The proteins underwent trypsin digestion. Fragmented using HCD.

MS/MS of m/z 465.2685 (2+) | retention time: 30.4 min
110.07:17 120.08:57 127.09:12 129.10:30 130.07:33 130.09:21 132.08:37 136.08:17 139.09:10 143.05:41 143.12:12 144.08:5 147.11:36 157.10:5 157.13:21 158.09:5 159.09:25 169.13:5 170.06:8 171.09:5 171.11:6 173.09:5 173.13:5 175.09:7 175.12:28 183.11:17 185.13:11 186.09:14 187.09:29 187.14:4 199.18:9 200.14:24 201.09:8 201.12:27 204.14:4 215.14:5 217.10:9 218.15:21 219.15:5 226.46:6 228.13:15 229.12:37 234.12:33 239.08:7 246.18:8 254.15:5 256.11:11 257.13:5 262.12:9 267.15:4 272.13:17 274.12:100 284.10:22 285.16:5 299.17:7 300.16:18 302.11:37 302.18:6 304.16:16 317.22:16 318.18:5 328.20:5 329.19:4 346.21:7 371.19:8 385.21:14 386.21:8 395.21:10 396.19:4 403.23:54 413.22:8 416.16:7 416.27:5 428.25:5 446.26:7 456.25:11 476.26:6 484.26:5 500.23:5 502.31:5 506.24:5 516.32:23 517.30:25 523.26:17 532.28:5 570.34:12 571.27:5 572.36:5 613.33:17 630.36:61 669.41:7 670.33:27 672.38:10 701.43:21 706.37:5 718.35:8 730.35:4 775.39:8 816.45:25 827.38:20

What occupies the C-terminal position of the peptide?
Lysine [K].

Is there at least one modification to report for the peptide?
The answer is no.

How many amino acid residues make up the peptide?
It has 9 residues.

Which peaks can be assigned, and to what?
y1 (147.11), y2 (246.18), y3 (317.22), y4 (446.26), y5 (517.30), y7 (701.43), y8 (816.45), b2 (229.12), b3 (300.16), y1-H2O (129.10), y1-NH3 (130.09), y4-H2O (428.25), a2 (201.12)

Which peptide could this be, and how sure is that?
  LDAIAEAVK	99%
Probably mixed in: DWNIGQAK [z=2] - y2 (218.15), b2 (302.11), y3 (346.21), y4 (403.23), b3 (416.16), y5 (516.32), y6 (630.36)